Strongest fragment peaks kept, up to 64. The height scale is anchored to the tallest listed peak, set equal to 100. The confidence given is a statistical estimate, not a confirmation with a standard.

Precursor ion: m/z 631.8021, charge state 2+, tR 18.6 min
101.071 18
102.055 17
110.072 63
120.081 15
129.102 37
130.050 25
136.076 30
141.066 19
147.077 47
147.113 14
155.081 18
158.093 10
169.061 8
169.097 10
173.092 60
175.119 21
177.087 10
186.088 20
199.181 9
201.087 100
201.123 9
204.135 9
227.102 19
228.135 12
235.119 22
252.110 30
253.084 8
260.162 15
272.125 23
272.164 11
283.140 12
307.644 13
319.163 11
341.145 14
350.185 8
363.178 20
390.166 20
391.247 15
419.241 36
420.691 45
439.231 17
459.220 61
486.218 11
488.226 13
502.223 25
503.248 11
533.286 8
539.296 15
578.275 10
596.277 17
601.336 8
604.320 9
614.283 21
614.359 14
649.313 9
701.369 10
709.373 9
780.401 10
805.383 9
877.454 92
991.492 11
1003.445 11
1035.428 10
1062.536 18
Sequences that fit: {"HNPHQPEYLQ": "99%"}
Formula: C56H79N17O17
Error: +4.5 ppm
Explained intensity: 34%
Bond coverage: 6 of 9
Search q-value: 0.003
Stretches of unproven order: H1-N2, P3-H4, P6-E7
Marked peaks:
101.071 18 immonium Q
102.055 17 immonium E
110.072 63 immonium H
120.081 15 none
129.102 37 none
130.050 25 y1-NH3+
136.076 30 immonium Y
141.066 19 none
147.077 47 y1+
147.113 14 none
155.081 18 none
158.093 10 none
169.061 8 none
169.097 10 none
173.092 60 none
175.119 21 none
177.087 10 none
186.088 20 none
199.181 9 none
201.087 100 none
201.123 9 none
204.135 9 none
227.102 19 none
228.135 12 none
235.119 22 none
252.110 30 b2+
253.084 8 none
260.162 15 y2+
272.125 23 none
272.164 11 none
283.140 12 none
307.644 13 b5++
319.163 11 none
341.145 14 none
350.185 8 none
363.178 20 PHQ internal
390.166 20 PEY internal
391.247 15 none
419.241 36 none
420.691 45 b7++
439.231 17 none
459.220 61 none
486.218 11 b4+
488.226 13 none
502.223 25 b8++
503.248 11 PEYL internal
533.286 8 none
539.296 15 none
578.275 10 none
596.277 17 b5-H2O+
601.336 8 none
604.320 9 none
614.283 21 b5+
614.359 14 none
649.313 9 y5+
701.369 10 none
709.373 9 none
780.401 10 none
805.383 9 none
877.454 92 none
991.492 11 none
1003.445 11 b8+
1035.428 10 none
1062.536 18 none

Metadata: Protein cleavage by trypsin. Note that the instrument was Q Exactive.